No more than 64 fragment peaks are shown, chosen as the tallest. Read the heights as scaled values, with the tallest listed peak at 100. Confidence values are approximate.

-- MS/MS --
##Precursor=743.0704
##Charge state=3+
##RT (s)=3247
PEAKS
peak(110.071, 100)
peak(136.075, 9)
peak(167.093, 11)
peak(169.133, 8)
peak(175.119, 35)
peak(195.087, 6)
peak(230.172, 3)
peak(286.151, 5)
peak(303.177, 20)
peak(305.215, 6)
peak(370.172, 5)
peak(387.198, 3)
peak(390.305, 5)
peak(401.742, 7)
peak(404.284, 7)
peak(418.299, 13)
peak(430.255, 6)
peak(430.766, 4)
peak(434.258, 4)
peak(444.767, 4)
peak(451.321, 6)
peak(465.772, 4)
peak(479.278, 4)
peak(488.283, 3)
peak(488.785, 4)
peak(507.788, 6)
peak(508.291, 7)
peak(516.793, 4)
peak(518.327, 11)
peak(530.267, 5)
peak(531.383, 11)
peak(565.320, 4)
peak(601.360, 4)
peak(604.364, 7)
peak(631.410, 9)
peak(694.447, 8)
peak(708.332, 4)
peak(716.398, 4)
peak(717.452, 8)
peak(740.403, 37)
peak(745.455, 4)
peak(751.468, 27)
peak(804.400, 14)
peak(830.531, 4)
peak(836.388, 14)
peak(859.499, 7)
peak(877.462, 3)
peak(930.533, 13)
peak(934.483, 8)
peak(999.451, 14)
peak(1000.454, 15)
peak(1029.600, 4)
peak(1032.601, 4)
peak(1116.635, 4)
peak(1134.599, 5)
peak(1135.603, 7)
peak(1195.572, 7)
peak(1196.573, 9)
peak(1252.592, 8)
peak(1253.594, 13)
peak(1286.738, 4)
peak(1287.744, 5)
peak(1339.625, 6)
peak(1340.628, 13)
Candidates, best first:
- [TMTpro]-VNINGGAVSLGHPIGM[Oxidation]SGAR [almost certain, 99%]
Modifications: a TMTpro tag on the N-terminus and oxidation on M16
Monoisotopic mass: 2226.1864 Da
Error: +1.3 ppm
Share of listed intensity explained: 50%
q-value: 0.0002
Source protein: Acetyl-CoA acetyltransferase, mitochondrial (ACAT1, P24752)
Residues: 374-393
Fragment assignments: 110.071 Imm-H, 175.119 y1, 286.151 y3-NH3, 303.177 y3, 305.215 tag ion, 404.284 b1, 518.327 b2, 530.267 y6-CH4SO, 631.410 b3, 740.403 y8-CH4SO, 745.455 b4, 804.400 y8, 859.499 b6, 877.462 y9-CH4SO, 930.533 b7, 934.483 y10-CH4SO, 1029.600 b8, 1116.635 b9, 1134.599 y12-CH4SO, 1135.603 y12-CH4SO iso1, 1286.738 b11, 1287.744 b11 iso1
Likely co-fragmented peptide: [TMTpro]-ILYGHSGPVYGASFSPDR (3+), giving 387.198 y3, 531.383 b2, 694.447 b3, 708.332 y6, 751.468 b4, 836.388 y8, 999.451 y9, 1195.572 y11, 1252.592 y12, 1339.625 y13

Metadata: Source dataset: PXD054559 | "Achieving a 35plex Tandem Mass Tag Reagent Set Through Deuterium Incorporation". Taxonomy: Homo sapiens. Experimental condition: material: cells. Proteolysis: trypsin. Fragmentation was carried out by HCD.